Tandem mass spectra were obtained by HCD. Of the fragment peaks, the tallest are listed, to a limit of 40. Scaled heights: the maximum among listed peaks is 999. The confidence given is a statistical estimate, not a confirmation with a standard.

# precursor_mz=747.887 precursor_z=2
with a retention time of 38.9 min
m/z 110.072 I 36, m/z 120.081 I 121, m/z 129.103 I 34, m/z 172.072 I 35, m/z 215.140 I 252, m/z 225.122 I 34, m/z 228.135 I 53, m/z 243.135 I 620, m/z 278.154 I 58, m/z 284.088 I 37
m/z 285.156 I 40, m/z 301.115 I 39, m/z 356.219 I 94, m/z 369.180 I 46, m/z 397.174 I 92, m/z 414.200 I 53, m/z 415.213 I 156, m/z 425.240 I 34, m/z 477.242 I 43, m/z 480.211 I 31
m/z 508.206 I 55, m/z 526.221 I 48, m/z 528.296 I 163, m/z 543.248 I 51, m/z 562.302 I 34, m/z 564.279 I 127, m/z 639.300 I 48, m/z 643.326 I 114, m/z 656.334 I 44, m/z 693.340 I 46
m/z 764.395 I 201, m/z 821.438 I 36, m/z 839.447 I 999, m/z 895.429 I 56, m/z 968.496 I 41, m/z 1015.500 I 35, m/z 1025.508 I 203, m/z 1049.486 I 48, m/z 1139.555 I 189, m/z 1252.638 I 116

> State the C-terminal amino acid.
It is lysine (K).

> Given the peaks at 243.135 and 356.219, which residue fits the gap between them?
Gap 113.084: leucine or isoleucine (L/I), residue mass 113.084.

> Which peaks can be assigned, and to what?
- 110.072: imm H
- 129.103: y1-H2O
- 172.072: internal NG
- 215.140: a2
- 225.122: b2-H2O
- 228.135: internal LN
- 243.135: b2
- 278.154: y2
- 285.156: internal LNG
- 301.115: internal NGE
- 356.219: b3
- 414.200: internal ELNG
- 415.213: y3
- 425.240: internal PVDL
- 528.296: y4
- 562.302: internal PVDLH
- 639.300: b6-NH3
- 643.326: y5
- 693.340: internal PVDLHM
- 821.438: y7-H2O
- 839.447: y7
- 968.496: y8
- 1025.508: y9
- 1139.555: y10
- 1252.638: y11

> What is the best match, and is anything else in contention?
#1 IELNGEPVDLHMK	0.99

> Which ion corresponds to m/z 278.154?
m/z 278.154 is due to y2, that is, the last 2 residues (MK), charge 1+.

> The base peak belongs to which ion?
m/z 839.447 represents y7, namely the last 7 residues (PVDLHMK), charge 1+.

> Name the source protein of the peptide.
Phosphatidate phosphatase LPIN3 (LPIN3, Q9BQK8), residues 67 to 79.